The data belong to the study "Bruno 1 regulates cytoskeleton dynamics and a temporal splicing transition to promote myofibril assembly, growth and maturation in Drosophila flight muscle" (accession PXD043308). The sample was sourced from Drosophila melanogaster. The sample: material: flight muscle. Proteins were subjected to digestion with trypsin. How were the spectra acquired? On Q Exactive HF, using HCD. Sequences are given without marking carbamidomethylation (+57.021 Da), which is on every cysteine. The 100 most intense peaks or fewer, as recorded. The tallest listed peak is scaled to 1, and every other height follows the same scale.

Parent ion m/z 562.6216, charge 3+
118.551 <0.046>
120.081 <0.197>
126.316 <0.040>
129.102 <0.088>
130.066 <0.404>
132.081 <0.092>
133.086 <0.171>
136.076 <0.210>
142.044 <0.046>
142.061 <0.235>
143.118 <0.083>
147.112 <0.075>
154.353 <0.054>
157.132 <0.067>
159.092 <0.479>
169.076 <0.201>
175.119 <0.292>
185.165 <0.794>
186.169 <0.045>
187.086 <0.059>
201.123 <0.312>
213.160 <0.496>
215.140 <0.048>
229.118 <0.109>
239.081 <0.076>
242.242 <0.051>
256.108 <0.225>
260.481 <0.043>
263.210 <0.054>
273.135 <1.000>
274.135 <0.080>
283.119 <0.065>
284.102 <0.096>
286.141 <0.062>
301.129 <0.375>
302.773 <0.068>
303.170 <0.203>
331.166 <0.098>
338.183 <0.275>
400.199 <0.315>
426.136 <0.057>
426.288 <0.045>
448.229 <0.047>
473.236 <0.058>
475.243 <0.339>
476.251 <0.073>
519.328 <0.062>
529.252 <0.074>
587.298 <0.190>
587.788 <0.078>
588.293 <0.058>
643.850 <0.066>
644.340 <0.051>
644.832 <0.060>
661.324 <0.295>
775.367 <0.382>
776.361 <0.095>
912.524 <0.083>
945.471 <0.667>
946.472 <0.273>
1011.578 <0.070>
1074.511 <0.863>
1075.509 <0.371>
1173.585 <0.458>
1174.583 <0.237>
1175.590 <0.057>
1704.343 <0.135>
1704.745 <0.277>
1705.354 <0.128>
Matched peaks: 175.119 -> y1; 338.183 -> y2; 475.243 -> y3; 661.324 -> y4; 331.166 -> y4(2+); 775.367 -> y5; 945.471 -> y7; 473.236 -> y7(2+); 1074.511 -> y8; 1173.585 -> y9; 587.298 -> y9(2+); 301.129 -> b2; 400.199 -> b3; 529.252 -> y8-NH3(2+); 283.119 -> b2-H2O; 284.102 -> b2-NH3; 273.135 -> a2; 185.165 -> int. VI-CO; 201.123 -> int. VE-CO; 213.160 -> int. VI; 229.118 -> int. VE; 286.141 -> int. VEG; 136.076 -> immonium Y; 159.092 -> immonium W; 186.169 -> int. VI-CO isotope; 476.251 -> y3 isotope; 946.472 -> y7 isotope; 1075.509 -> y8 isotope; 1174.583 -> y9 isotope; 1175.590 -> y9 2nd isotope
Candidate: NWVIVEGLNWHYR (confidence 0.99)
Elemental formula: C80H112N22O19
Monoisotopic mass: 1684.8474 Da
Mass error: -2.6 ppm
Source protein: Large ribosomal subunit protein uL24m (mRpL24, Q9VMY1)
Taxon: Drosophila melanogaster